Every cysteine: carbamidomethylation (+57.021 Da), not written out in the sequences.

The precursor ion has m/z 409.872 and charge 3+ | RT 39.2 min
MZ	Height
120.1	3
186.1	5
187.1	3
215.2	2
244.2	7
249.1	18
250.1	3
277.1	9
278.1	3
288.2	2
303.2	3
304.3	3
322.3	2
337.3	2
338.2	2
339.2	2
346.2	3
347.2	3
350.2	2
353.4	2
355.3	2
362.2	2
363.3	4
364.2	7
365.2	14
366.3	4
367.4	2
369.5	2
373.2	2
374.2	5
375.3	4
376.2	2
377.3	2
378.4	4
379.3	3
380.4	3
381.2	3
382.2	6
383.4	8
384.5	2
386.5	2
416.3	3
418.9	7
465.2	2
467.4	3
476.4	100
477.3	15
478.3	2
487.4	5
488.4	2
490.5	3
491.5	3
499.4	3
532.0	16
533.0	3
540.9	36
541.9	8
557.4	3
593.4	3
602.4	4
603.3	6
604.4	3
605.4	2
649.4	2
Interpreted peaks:
  303.2 y2 +RK
  416.3 y3 +L
  487.4 y4 +A
  602.4 y5 +D
  476.4 y8^2+ +DAY
  540.9 y9^2+ +E
  277.1 b2 +FE
  532.0 y9-18^2+
  249.1 a2
  364.2 a3
Suggested sequence: FEDAYDALRK
Certainty: 0.99
Molecular formula: C55H82N14O18
Theoretical neutral mass: 1226.5932 Da
Intensity explained: 51%
From protein: COP9 signalosome complex subunit 12 (TCDM_04771, V5BKA5)
Species: Trypanosoma cruzi
Stretches of unproven order: D3-Y5, R9-K10

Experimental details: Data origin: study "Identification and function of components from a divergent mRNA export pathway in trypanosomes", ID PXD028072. The sample was sourced from Trypanosoma cruzi Dm28c. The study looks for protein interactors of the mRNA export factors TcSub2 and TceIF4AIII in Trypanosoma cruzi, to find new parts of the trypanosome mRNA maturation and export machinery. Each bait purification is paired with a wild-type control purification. The sample: strain: Dm28c; treatment: pull-down bait TcSub2. Digest: trypsin. Measured on LTQ Orbitrap XL ETD. Fragment tolerance: 0.5 m/z.